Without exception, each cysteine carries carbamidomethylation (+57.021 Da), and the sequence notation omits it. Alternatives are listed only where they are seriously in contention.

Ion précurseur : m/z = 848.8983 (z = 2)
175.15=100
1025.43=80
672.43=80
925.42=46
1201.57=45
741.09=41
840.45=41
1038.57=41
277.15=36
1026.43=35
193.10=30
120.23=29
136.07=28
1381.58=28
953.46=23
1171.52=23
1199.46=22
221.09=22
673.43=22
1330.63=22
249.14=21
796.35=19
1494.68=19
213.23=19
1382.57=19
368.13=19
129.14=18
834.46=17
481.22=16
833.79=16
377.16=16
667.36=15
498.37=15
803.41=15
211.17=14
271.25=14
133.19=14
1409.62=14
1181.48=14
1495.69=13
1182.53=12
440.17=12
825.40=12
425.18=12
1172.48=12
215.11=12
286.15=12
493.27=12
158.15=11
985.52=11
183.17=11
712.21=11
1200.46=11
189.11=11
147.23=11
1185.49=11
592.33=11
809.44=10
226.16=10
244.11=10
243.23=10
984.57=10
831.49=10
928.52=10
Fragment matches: {"175.15": "y1 +R", "498.37": "y4 +PLI", "672.43": "y6 +SS", "809.44": "y7 +D[Cation:Na]", "741.09": "y13++", "377.16": "b3 +SEC", "831.49": "b7", "1025.43": "b9 +GD[Cation:Na]", "1199.46": "b11 +SS", "1409.62": "b13 +PL", "158.15": "y1-NH3", "271.25": "y2-NH3", "1181.48": "b11-H2O", "189.11": "a2", "673.43": "y6 M+1", "1026.43": "b9 M+1", "1182.53": "b11-H2O M+1", "1200.46": "b11 M+1"}
Leading candidate: SECLNNIGDSSPLIR and a sodium ion in place of a proton (+21.982 Da), position not fixed by the fragments (90%)
Organism: Homo sapiens; Precursor neutral mass: 1695.782 Da

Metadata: Origin (species): Homo sapiens. Cells lysed in T-PER with sonication, FASP trypsin digestion, high-pH reversed-phase tip fractionation into six fractions; nanoLC C18 80-min gradient on Orbitrap Fusion Lumos, DDA with HCD and ion-trap MS2. Sample details: run type: fraction series; strain: HCCLM3; material: cultured cells; health: hepatocellular carcinoma; medium: DMEM with 10% fetal bovine serum; extract: whole-cell lysate tryptic peptides, high-pH reversed-phase fractionated; fraction: 3. enzyme=trypsin. Fragmentation was carried out by HCD. Low-resolution MS/MS; allow 0.5 m/z on fragment masses.